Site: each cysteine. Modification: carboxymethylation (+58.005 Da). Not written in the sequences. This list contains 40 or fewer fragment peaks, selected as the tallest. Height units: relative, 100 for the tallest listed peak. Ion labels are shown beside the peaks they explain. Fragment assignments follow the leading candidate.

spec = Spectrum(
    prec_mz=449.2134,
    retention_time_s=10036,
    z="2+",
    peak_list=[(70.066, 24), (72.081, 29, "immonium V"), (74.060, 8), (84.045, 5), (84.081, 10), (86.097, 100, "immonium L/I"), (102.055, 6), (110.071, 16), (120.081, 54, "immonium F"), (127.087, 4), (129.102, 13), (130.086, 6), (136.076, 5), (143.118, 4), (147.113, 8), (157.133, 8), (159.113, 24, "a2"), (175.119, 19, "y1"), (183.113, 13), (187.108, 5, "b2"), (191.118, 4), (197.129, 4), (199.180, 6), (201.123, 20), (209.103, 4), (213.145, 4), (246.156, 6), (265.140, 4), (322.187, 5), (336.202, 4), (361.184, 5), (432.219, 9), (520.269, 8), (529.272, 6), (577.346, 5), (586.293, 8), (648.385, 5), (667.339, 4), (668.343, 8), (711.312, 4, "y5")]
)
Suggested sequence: SVDCFLR (prob. 25%)
Precursor neutral mass: 896.412 Da

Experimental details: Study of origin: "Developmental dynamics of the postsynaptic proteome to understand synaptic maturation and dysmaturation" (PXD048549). The study covers Callithrix jacchus and Mus musculus. Experimental condition: health: normal; time: adult; extract: postsynaptic density fraction. Protease for the digest: trypsin. Fragmentation: HCD; instrument: Q Exactive HF-X.